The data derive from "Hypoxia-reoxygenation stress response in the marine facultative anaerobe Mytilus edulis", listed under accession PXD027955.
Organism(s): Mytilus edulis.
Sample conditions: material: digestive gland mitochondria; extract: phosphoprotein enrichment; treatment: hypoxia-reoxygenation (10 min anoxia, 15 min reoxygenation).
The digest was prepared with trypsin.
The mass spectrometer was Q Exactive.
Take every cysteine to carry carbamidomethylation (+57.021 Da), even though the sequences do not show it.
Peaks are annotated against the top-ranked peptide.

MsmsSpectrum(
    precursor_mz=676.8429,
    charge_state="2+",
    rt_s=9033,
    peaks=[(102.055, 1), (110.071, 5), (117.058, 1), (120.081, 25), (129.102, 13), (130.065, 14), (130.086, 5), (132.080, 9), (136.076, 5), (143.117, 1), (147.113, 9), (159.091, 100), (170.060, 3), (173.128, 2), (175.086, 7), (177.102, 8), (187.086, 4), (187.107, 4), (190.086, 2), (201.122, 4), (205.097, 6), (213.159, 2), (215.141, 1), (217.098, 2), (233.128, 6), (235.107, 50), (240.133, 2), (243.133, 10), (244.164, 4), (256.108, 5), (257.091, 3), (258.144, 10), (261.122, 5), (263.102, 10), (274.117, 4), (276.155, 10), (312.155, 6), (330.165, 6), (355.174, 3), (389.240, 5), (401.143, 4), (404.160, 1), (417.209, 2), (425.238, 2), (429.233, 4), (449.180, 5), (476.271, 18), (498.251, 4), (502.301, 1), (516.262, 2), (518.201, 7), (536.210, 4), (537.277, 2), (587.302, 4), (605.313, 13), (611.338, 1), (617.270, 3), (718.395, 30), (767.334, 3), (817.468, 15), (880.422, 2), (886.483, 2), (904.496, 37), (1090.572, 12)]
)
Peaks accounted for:
ion	m/z
imm. E	102.055
imm. F	120.081
y1-H2O	129.102
y1-NH3	130.086
y1	147.113
imm. W	159.091
int SI-CO	173.128
int SV	187.107
int SI	201.122
int VL	213.159
int LE-CO	215.141
a2	235.107
int LE	243.133
int WS-H2O	256.108
y2-H2O	258.144
b2	263.102
int WS	274.117
y2	276.155
int LES-H2O	312.155
int LES	330.165
y3	389.240
int SVLE	429.233
b3	449.180
y4	476.271
b4-H2O	518.201
b4	536.210
y9-NH3 2+	537.277
y5-H2O	587.302
y5	605.313
b5-H2O	617.270
y6	718.395
y7	817.468
y8-H2O	886.483
y8	904.496
y9	1090.572
Call: DFWSVLESIEK (prob. 0.99)
Elemental formula: C63H93N13O20
Mass error: +3.9 ppm
Organism: Mytilus edulis
Observed mass: 1351.671 Da
Order not shown by the fragments: D1-F2